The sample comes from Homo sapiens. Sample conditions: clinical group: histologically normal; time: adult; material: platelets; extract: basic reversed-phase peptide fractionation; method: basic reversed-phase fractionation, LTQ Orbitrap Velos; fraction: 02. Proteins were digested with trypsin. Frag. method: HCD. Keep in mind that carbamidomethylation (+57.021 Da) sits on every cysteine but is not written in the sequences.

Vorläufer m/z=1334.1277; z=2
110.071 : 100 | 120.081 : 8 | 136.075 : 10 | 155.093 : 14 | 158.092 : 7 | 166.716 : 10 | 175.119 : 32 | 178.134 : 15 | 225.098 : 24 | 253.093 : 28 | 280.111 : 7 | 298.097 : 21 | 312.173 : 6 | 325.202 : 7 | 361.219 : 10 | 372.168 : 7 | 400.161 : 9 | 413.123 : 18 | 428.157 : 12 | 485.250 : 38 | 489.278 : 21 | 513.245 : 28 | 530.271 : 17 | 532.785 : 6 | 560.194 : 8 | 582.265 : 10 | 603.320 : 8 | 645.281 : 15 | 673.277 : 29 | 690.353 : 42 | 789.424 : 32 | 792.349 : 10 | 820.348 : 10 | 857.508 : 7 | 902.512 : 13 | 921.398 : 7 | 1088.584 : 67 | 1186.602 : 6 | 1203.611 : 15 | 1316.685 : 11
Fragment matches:
175.119: y1
361.219: y3
489.278: y4
603.320: y5
690.353: y6
789.424: y7
902.512: y8
1088.584: y9
1203.611: y10
1316.685: y11
513.245: b4
673.277: b5
820.348: b6
921.398: b7
158.092: y1-NH3
485.250: a4
645.281: a5
792.349: a6
225.098: int N[+0.9840]H-CO
253.093: int N[+0.9840]H
298.097: int HC
400.161: int FN[+0.9840]H
413.123: int N[+0.9840]HC
560.194: int FN[+0.9840]HC
110.071: Imm-H
120.081: Imm-F
Ranking:
1) IFN[+0.9840]HCFTGNCVIDWLVSNQSVR	confident, 99%
Modified residues: deamidation on N3; Formula: C117H175N33O35S2; Monoisotopic mass: 2666.2370 Da; Precursor mass error: +1.5 ppm; Matched intensity: 82%; Protein's organism: Homo sapiens; Precursor neutral mass: 2666.241 Da; Order not fixed by the main ion series: I1-H4, G8-V11, S20-V21